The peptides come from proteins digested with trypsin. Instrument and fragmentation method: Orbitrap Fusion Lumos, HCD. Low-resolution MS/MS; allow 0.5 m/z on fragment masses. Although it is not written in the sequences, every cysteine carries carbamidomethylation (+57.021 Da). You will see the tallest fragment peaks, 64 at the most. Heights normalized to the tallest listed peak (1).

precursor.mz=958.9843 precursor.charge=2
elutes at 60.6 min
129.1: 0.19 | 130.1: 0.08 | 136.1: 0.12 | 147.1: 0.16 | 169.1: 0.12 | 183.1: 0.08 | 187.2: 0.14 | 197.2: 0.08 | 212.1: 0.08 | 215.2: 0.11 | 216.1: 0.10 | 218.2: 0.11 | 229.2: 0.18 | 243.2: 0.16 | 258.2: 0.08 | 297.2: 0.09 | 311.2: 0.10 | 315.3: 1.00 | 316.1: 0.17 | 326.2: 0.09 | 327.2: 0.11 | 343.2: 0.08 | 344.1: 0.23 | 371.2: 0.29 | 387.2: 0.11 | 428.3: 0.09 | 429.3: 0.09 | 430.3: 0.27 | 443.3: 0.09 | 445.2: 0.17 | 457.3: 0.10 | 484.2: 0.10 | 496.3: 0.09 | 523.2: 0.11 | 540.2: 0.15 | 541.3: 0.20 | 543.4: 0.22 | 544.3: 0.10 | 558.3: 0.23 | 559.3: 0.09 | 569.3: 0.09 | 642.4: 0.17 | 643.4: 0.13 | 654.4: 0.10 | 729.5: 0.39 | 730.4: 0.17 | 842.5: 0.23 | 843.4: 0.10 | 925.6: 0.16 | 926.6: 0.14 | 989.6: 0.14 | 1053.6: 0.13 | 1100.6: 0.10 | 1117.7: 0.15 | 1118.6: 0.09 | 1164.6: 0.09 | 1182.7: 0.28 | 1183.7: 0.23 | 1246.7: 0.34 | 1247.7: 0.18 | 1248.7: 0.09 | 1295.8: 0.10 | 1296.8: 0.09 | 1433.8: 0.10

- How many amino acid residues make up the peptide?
  17 residues.

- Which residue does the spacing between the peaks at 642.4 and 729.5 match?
  The interval measures 87.1 and matches serine (S), residue mass 87.0.

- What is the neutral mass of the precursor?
  1915.954 Da, where the mass equals 2 times (m/z − 1.00728).

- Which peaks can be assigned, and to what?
  129.1 → y1-H2O
147.1 → y1
187.2 → a2
197.2 → b2-H2O
215.2 → b2
218.2 → y2
297.2 → y3-H2O
311.2 → b3-H2O
315.3 → y3
430.3 → y4
443.3 → b4
540.2 → b5-H2O
541.3 → b5-NH3
543.4 → y5
544.3 → y5 13C
558.3 → b5
559.3 → b5 13C
642.4 → y6
654.4 → b6-NH3
729.5 → y7
730.4 → y7 13C
842.5 → y8
843.4 → y8 13C
989.6 → y9
1100.6 → y10-NH3
1117.7 → y10
1118.6 → y10 13C
1246.7 → y11
1247.7 → y11 13C

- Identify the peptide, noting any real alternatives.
  LTNNDIEQM(ox)ISVLDPAK [confident, 99%]

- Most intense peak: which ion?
  m/z 315.3 is labelled y3, which refers to the last 3 residues (PAK), charge 1+.

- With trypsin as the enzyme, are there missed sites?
  None present.

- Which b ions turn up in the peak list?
  b2, b4 and b5.

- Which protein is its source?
  EF-hand domain-containing protein (A0A913YXA9), residues 120 to 136.